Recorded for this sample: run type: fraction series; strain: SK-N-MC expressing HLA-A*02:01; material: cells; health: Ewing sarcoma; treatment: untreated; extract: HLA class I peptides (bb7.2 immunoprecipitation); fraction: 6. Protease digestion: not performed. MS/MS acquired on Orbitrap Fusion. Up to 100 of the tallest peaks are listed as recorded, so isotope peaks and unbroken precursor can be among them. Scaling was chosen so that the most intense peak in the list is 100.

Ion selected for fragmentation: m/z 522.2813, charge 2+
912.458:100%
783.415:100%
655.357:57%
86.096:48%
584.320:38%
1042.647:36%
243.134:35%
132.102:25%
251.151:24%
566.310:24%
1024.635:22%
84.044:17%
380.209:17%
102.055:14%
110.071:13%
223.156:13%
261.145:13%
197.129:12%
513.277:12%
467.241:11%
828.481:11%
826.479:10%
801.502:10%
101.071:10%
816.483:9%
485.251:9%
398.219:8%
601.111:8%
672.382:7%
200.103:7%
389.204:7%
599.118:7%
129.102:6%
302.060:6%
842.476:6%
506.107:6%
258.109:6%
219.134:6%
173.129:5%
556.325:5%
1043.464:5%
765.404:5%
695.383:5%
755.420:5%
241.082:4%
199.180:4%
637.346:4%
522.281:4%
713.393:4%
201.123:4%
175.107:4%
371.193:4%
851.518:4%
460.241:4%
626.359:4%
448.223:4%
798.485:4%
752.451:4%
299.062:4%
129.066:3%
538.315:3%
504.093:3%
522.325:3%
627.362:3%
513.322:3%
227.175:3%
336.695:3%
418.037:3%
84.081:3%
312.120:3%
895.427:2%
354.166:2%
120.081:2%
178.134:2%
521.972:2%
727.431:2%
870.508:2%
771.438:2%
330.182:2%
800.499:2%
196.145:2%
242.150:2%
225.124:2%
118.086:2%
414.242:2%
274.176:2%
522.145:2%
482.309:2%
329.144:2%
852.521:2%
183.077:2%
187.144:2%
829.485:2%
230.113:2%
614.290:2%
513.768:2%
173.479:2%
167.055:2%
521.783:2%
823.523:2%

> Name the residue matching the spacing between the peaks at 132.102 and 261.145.
For a gap of 129.043, the match is glutamate (E), with residue mass 129.043.

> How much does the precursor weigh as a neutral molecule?
The value is 1042.548 Da, the product of (m/z − 1.00728) and 2.

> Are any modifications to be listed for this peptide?
No modifications to list.

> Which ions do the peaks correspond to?
84.044: imm(E-H2O) | 86.096: imm(L/I) | 101.071: imm(Q) | 102.055: imm(E) | 110.071: imm(H) | 120.081: imm(F) | 132.102: y1 | 200.103: int(AQ) | 223.156: a2 | 230.113: int(QE-CO) | 243.134: y2-H2O | 251.151: b2 | 258.109: int(QE) | 261.145: y2 | 329.144: int(AQE) | 371.193: y3-H2O | 380.209: b3-H2O | 389.204: y3 | 398.219: b3 | 448.223: b8-NH3^2 | 460.241: y4 | 467.241: b4-H2O | 485.251: b4 | 513.277: prec-H2O^2 | 513.768: prec-NH3^2 | 522.281: prec^2 | 556.325: a5 | 566.310: b5-H2O | 584.320: b5 | 627.362: a6 | 637.346: b6-H2O | 655.357: b6 | 755.420: a7 | 765.404: b7-H2O | 783.415: b7 | 895.427: b8-NH3 | 912.458: b8

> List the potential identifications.
HLFSVAQEL
ID confidence: very high
Other possibilities: -

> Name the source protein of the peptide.
Kinesin-like protein KIFC1 (KIFC1, Q9BW19), residues 440 to 448.

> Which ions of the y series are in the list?
y1, y2, y3 and y4.

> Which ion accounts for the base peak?
The peak at m/z 912.458 is b8: the first 8 residues (HLFSVAQE), charge 1+.